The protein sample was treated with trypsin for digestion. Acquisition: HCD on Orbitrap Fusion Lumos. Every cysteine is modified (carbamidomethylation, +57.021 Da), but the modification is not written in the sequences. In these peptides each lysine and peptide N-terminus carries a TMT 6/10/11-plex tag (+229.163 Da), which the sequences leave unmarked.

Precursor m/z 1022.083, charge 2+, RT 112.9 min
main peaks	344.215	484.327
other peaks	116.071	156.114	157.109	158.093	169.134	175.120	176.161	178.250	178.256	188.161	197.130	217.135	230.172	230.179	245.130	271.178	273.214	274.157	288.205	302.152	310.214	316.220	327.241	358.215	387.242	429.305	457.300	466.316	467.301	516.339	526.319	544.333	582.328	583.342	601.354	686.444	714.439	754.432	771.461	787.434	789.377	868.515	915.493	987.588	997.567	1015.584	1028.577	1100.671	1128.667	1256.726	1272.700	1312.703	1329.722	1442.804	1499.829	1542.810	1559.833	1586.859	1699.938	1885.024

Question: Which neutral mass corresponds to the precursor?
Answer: Neutral mass = 2 × (m/z − 1.00728) = 2042.151 Da.

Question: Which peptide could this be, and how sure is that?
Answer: {"NLSGLGPFLQSTDPVLR": "99%"}

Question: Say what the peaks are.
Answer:
m/z 175.120: y1
m/z 288.205: y2
m/z 484.327: y4
m/z 787.434: y7
m/z 915.493: y8
m/z 1028.577: y9
m/z 1272.700: y11
m/z 1329.722: y12
m/z 1442.804: y13
m/z 1499.829: y14
m/z 1586.859: y15
m/z 1699.938: y16
m/z 344.215: b1
m/z 457.300: b2
m/z 544.333: b3
m/z 601.354: b4
m/z 714.439: b5
m/z 771.461: b6
m/z 868.515: b7
m/z 1015.584: b8
m/z 1128.667: b9
m/z 1256.726: b10
m/z 1559.833: b13
m/z 157.109: y1-18
m/z 158.093: y1-17
m/z 271.178: y2-17
m/z 466.316: y4-18
m/z 467.301: y4-17
m/z 582.328: y5-17
m/z 1312.703: y12-17
m/z 526.319: b3-18
m/z 583.342: b4-18
m/z 754.432: b6-17
m/z 997.567: b8-18
m/z 1542.810: b13-17
m/z 316.220: a1
m/z 429.305: a2
m/z 516.339: a3
m/z 686.444: a5
m/z 987.588: a8
m/z 1100.671: a9
m/z 169.134: internal PV-28
m/z 197.130: internal PV
m/z 217.135: internal PF-28
m/z 245.130: internal PF
m/z 302.152: internal GPF
m/z 310.214: internal PVL
m/z 358.215: internal PFL
m/z 230.172: intact tag

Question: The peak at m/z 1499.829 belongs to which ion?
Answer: The signal at m/z 1499.829 corresponds to y14, namely the last 14 residues (GLGPFLQSTDPVLR), charge 1+.

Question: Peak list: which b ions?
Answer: b1, b2, b3, b4, b5, b6, b7, b8, b9, b10 and b13.

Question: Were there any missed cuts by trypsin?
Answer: No, none.